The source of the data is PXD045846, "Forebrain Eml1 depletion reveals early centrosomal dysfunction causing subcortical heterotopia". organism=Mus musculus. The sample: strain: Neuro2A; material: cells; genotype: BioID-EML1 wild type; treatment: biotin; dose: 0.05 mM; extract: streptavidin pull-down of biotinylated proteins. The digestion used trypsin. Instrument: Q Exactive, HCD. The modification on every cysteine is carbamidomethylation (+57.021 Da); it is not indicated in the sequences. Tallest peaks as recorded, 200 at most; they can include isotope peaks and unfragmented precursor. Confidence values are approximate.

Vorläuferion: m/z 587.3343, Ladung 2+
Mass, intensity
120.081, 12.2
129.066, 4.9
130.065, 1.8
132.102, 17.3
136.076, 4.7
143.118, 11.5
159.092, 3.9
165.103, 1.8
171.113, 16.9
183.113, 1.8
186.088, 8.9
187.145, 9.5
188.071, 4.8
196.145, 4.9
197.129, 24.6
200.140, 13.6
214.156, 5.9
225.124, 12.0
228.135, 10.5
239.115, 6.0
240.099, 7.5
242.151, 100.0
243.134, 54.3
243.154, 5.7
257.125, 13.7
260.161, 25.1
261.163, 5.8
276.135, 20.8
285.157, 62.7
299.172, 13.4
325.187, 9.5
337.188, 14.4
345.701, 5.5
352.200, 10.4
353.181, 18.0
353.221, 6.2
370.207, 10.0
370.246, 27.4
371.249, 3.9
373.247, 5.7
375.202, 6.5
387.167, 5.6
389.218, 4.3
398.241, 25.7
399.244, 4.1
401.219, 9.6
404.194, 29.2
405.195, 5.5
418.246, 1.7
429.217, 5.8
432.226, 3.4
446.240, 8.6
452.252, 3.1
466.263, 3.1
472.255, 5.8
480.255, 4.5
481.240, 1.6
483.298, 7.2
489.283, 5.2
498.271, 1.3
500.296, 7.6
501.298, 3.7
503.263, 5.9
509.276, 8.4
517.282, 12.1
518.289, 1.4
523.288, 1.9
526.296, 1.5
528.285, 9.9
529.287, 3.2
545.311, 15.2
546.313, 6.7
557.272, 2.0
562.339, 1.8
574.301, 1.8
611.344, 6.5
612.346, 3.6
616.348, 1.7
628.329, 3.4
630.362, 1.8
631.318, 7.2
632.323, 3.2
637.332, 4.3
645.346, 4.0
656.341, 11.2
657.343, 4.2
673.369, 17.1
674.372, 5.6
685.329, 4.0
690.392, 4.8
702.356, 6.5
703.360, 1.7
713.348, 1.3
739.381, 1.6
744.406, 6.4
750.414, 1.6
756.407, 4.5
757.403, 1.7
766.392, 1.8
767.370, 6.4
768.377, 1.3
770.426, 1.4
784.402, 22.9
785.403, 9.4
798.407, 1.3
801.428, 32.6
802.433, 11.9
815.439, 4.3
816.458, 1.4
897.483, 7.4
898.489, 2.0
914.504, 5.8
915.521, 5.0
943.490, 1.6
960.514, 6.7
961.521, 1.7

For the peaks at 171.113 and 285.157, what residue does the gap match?
The observed gap, 114.044, agrees with the residue mass of asparagine (N), 114.043.

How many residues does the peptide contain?
Length: 10 residues.

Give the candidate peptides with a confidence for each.
VANIFQQIQL - high, 99%

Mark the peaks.
* 242.151 = y2-H2O
* 285.157 = b3
* 243.134 = y2-NH3
* 801.428 = b7
* 404.194 = internal FQQ
* 370.246 = a4
* 398.241 = b4
* 260.161 = y2
* 784.402 = b7-NH3
* 132.102 = y1
* 673.369 = b6
* 171.113 = b2
* 545.311 = b5
* 299.172 = internal ANI
* 120.081 = immonium F
* 517.282 = internal IFQQ
* 802.433 = b7 13C
* 143.118 = a2
* 656.341 = b6-NH3
* 370.207 = internal QQI
* 528.285 = b5-NH3
* 785.403 = b7-NH3 13C
* 446.240 = internal ANIF
* 897.483 = b8-NH3
* 483.298 = y4-H2O
* 546.313 = b5 13C
* 375.202 = internal NIF
* 503.263 = internal NIFQ
* 261.163 = y2 13C
* 373.247 = y3
* 243.154 = y2-H2O 13C
* 674.372 = b6 13C
* 405.195 = internal FQQ 13C
* 389.218 = internal IFQ
* 657.343 = b6-NH3 13C
* 399.244 = b4 13C
* 371.249 = a4 13C
* 529.287 = b5-NH3 13C
* 898.489 = b8-NH3 13C
* 518.289 = internal IFQQ 13C
* 498.271 = internal QQIQ

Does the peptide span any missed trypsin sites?
Zero missed sites.